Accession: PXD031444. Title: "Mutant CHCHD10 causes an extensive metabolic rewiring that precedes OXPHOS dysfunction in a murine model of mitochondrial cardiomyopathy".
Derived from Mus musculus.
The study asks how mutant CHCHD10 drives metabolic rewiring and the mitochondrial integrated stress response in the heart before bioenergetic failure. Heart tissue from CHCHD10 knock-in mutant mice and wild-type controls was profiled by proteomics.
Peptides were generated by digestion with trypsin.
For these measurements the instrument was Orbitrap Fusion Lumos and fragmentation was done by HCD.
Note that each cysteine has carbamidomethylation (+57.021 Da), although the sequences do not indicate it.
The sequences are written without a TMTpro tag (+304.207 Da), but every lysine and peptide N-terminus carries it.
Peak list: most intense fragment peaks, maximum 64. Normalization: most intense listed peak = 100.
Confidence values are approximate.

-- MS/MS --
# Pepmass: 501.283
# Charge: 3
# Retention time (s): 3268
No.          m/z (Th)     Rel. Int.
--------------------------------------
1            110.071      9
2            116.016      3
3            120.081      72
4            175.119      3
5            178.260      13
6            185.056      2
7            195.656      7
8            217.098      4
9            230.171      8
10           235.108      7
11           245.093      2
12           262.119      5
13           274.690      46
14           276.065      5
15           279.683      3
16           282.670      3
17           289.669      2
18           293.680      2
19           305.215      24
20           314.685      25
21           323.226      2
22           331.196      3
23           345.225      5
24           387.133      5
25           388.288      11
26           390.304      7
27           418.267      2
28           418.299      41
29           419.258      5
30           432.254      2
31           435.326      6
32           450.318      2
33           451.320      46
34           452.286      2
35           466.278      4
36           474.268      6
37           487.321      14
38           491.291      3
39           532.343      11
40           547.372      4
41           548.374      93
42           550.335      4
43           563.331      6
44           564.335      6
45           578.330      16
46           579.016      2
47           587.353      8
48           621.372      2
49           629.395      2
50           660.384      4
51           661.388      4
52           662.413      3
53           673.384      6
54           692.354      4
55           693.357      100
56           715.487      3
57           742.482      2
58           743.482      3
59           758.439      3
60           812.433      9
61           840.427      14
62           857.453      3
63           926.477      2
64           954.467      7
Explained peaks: y1 +K at 451.32; y2 +P at 548.37; y2++ at 274.69; y3 +N at 662.41; b1 +L at 418.30; b2 +C at 578.33; b3 +D at 693.36; b4 +F at 840.43; b5 +N at 954.47; a1 at 390.30; a2 at 550.34; a4 at 812.43; a5 at 926.48; int. FN at 262.12; int. CD at 276.07; F immonium at 120.08; intact tag at 305.22
Top candidate: LCDFNPK (prob. 0.99)
Mods: only the fixed ones; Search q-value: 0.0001
Likely also present: NLPLPPPPPPR/3 at m/z 500.31, with y1 at 175.12; y4 at 466.28; b2 at 532.34; y5 at 563.33; b3 at 629.40; y6 at 660.38; b4 at 742.48